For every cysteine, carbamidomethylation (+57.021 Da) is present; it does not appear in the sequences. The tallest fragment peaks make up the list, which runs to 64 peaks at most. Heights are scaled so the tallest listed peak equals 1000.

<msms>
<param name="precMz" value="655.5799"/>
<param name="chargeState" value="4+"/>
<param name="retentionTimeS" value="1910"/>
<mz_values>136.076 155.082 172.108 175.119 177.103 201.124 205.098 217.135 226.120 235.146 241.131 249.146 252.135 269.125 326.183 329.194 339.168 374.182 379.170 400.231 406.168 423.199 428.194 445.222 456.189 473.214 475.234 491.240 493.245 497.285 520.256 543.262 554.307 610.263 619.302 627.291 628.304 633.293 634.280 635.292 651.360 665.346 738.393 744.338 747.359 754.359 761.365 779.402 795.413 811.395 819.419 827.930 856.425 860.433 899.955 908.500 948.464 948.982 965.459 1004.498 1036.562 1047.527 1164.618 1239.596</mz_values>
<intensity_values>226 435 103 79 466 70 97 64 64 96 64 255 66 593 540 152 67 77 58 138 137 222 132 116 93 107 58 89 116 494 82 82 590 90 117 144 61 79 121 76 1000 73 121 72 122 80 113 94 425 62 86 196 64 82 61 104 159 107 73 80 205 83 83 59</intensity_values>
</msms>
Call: GFPGNPGPPGSPGAAGHQGAIGSPGPAGPR (0.99)
Modifications: none
Calculated mass: 2618.2738 Da
Error: +6.4 ppm
Backbone bonds with an ion: 17 of 29
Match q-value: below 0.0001
Taxon: Mus musculus
Measured neutral mass: 2618.290 Da
Residues the ladder does not order: G1-F2, P3-N5, P6-G7, G10-S11, G13-H17, G19-A20, G28-P29
Peak identities:
- int. PG, 155.082
- y1, 175.119
- a2, 177.103
- b2, 205.098
- int. PGA, 226.120
- y5(2+), 249.146
- int. PGP, 252.135
- int. PGN, 269.125
- y7(2+), 326.183
- y3, 329.194
- int. PPGS, 339.168
- y4, 400.231
- int. PGNPG, 423.199
- a5, 445.222
- b5-NH3, 456.189
- b5, 473.214
- int. PGAAGH, 491.240
- int. PGPPGS, 493.245
- y5, 497.285
- int. PGNPGP, 520.256
- y6, 554.307
- b7-NH3, 610.263
- b7, 627.291
- y7, 651.360
- y8, 738.393
- y18(2+), 779.402
- y9, 795.413
- y19-NH3(2+), 819.419
- y19(2+), 827.930
- y21(2+), 899.955
- y10, 908.500
- b11, 965.459
- y12, 1036.562
- y13, 1164.618

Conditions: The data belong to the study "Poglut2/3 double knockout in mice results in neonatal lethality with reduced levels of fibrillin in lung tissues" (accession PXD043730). The biological source of the sample is Mus musculus. The digesting enzyme was trypsin. Instrument = Q Exactive; fragmentation = HCD.